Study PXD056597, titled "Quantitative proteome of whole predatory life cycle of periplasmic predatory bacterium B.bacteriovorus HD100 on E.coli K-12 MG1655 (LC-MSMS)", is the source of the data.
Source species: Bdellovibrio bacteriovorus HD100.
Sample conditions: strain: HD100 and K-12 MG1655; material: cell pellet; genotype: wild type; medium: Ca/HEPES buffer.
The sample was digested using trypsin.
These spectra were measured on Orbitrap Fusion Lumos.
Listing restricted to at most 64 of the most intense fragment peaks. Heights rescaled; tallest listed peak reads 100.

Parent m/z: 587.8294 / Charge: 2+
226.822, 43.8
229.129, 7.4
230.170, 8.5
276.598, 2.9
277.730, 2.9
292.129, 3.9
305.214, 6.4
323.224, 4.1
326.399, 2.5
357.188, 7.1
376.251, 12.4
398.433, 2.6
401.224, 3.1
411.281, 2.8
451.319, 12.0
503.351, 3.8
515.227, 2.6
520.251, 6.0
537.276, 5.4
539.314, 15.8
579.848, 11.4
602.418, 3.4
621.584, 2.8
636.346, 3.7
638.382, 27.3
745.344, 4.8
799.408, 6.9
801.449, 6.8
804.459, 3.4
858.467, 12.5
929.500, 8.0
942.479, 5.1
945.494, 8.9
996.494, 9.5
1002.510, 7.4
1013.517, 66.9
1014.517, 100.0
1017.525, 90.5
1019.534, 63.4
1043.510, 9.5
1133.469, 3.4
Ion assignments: 229.129 is y2-NH3 | 305.214 is intact tag | 357.188 is y4-NH3 | 376.251 is b1 | 520.251 is y5-NH3 | 537.276 is y5 | 539.314 is b2 | 636.346 is y6 | 638.382 is b3 | 799.408 is y7 | 801.449 is b4 | 858.467 is b5 | 929.500 is b6
Match: (tmtpro)-AYVYGAAR (99%)
Theoretical neutral mass: 1173.6467 Da; Bond coverage: 6 of 7; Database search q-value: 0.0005; Source protein: Lipid A deacylase LpxR family protein (Bd1966, Q6MLP1); Neutral mass: 1173.644 Da